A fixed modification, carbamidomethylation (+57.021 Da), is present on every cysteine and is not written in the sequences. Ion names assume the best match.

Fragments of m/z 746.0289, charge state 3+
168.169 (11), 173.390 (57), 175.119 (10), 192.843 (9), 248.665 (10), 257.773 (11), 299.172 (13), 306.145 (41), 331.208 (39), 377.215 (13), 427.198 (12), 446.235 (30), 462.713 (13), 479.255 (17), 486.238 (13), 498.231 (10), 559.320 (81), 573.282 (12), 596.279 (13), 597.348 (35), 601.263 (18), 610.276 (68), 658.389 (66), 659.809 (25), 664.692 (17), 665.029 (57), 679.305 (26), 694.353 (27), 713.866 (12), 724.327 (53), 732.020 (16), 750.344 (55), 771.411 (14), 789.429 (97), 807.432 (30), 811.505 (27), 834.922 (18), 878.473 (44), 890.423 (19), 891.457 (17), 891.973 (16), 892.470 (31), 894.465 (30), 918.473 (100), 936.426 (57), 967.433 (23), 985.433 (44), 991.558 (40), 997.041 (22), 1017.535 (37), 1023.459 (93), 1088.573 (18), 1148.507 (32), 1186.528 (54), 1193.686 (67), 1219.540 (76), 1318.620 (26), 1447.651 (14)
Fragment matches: 175.119 y1+, 331.208 y3+, 446.235 y4+, 559.320 y5+, 658.389 y6+, 789.429 y7+, 918.473 y8+, 1017.535 y9+, 1088.573 y10+, 985.433 b10+, 1148.507 b11+, 1219.540 b12+, 610.276 b12++, 1318.620 b13+, 659.809 b13++, 1447.651 b14+, 724.327 b14++, 771.411 y7-H2O+, 967.433 b10-H2O+, 601.263 b12-H2O++, 306.145 a3+
Top candidate: FGEGPHSSSVYAVEMVIDGVR (99%)
PTMs: none
Theoretical neutral mass: 2235.0630 Da
Precursor error: +0.8 ppm
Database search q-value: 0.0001
Observed mass: 2235.065 Da
Order not fixed by the main ion series: F1-V10, G19-V20
Probable co-eluting peptide: SADDLLAITNFGQK (2+), giving 694.353 y6+, 807.432 y7+, 878.473 y8+, 991.558 y9+

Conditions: The sample derives from Ferrimicrobium acidiphilum DSM 19497. Conditions of this sample: run type: fraction series; strain: DSM 19497; material: cells; fraction: basic reverse phase fraction 11. Protease used: trypsin. The peptide ions were fragmented by HCD; the mass spectrometer was Orbitrap Fusion.